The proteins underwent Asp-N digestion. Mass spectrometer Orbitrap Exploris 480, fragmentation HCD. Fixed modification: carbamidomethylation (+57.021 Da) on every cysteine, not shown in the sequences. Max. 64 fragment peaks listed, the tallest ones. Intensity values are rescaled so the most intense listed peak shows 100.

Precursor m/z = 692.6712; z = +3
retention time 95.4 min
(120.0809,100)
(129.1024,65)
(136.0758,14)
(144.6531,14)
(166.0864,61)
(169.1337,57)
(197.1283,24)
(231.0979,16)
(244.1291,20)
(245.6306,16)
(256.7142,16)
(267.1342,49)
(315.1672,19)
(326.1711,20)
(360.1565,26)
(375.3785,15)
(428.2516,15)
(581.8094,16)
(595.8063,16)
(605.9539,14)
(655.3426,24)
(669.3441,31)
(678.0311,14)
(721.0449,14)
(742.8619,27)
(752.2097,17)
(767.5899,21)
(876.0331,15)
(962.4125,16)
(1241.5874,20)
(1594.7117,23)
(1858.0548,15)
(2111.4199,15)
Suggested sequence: DKALKTFQEEFM[Oxidation]PVETF
Match confidence: 99%
Chemical formula: C95H142N20O30S
Error: -0.2 ppm
Intensity explained: 54%
Backbone bonds with an ion: 8 of 16
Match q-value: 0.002
Observed mass: 2074.992 Da
Peptide ends: one end was not made by the enzyme
Identified fragments: Imm-F 120.0809, y1 166.0864, PV-CO internal 169.1337, PV internal 197.1283, ET internal 231.0979, b2 244.1291, y2 267.1342, b3 315.1672, PVE internal 326.1711, b4 428.2516, b10(2+) 595.8063, b11(2+) 669.3441, b12(2+) 742.8619